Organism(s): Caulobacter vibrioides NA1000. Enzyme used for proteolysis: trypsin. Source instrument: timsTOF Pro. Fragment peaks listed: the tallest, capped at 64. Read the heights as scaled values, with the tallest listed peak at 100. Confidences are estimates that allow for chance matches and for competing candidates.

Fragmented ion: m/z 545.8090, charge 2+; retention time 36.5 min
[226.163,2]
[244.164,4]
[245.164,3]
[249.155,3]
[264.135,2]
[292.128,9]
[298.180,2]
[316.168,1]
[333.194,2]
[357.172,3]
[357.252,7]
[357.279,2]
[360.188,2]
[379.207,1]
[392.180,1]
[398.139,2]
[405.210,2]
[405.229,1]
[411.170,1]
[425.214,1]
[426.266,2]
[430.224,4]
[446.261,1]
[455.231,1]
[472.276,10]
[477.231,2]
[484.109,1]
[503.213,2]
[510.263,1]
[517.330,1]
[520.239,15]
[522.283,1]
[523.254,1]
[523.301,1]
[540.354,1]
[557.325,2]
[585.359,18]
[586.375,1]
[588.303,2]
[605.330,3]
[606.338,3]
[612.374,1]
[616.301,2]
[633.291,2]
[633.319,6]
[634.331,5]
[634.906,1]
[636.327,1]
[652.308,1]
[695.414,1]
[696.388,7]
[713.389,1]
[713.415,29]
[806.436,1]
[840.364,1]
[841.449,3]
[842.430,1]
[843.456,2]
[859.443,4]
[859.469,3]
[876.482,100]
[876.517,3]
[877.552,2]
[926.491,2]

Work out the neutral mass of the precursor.
Evaluating 2 × (m/z − 1.00728) gives 1089.603 Da.

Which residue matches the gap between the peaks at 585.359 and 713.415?
Gap of 128.056 observed, consistent with residue mass 128.059 for glutamine (Q).

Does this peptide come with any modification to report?
No, none.

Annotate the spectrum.
y(2) 244.164
y(3) 357.252
y(4) 472.276
y(5) 585.359
y(6) 713.415
y(7) 876.482
y(6)-H2O 695.414
y(6)-NH3 696.388
y(7)-NH3 859.443
y(7)-NH3^2+ 430.224
b(3)-H2O 360.188
b(8)-H2O 926.491
YQ-CO internal 264.135
YQ internal 292.128
IYQ internal 405.210
YQLD internal 520.239

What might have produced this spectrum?
TIYQLDLPK
Probability: 99%

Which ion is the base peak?
The peak at m/z 876.482 is y(7): the last 7 residues (YQLDLPK), charge 1+.

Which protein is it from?
Peptidase, M16 family (CCNA_02721, A0A0H3CCX1), residues 162 to 170.

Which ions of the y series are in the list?
y2, y3, y4, y5, y6 and y7.

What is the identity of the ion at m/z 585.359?
The signal at m/z 585.359 is annotated y(5): the last 5 residues (LDLPK), charge 1+.